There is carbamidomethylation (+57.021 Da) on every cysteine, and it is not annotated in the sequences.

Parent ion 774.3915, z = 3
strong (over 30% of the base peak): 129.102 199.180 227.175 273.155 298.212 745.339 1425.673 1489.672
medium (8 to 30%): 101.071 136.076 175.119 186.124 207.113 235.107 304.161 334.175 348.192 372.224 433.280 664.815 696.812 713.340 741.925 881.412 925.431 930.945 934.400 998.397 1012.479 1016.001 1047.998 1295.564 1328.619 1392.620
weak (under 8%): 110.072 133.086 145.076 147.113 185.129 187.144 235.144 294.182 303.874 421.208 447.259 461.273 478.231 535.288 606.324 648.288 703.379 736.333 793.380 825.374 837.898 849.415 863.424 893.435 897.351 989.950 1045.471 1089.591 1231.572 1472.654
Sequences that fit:
1. IIAYVSGKPPPTVTW[+31.9898]NM[+15.9949]NER, strong
Modifications: dioxidation on W15 and oxidation on M17 | Explained intensity: 82% | Bonds covered: 12 of 19 | Precursor neutral mass: 2320.153 Da | Order not shown by the fragments: G7-K8, P11-V13, W15-N18
Fragment assignments: 136.08 = Imm-Y | 175.12 = y1 | 185.13 = int(IA) | 186.12 = int(GK) | 199.18 = a2 | 207.11 = int(AY-CO) | 227.18 = b2 | 235.11 = int(AY) | 273.16 = int(SGK) | 298.21 = b3 | 304.16 = y2 | 334.18 = int(AYV) | 348.19 = int(IAY) | 372.22 = int(VSGK) | 421.21 = int(AYVS) | 433.28 = a4 | 447.26 = int(IAYV) | 461.27 = b4 | 648.29 = y10++ | 664.82 = y11-CH4SO++ | 696.81 = y11++ | 713.34 = y12-CH4SO++ | 736.33 = y12-H2O++ | 745.34 = y12++ | 837.90 = y14++ | 849.42 = y15-CH4SO++ | 881.41 = y15++ | 897.35 = y6 | 930.95 = y16++ | 934.40 = y7-CH4SO | 998.40 = y7 | 1012.48 = y17++ | 1016.00 = y18-CH4SO++ | 1048.00 = y18++ | 1231.57 = y10-CH4SO | 1295.56 = y10 | 1328.62 = y11-CH4SO | 1392.62 = y11 | 1425.67 = y12-CH4SO | 1472.65 = y12-NH3 | 1489.67 = y12

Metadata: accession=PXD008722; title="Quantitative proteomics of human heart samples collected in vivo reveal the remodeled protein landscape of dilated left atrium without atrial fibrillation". Sample from Homo sapiens. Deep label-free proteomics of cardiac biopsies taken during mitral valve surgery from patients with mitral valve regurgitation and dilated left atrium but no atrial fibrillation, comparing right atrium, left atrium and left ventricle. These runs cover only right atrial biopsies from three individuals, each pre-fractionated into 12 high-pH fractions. Experimental condition: material: right atrium biopsy; clinical group: mitral valve regurgitation; fraction: 6. The peptides result from digestion with trypsin. Recorded with HCD fragmentation (instrument: Q Exactive).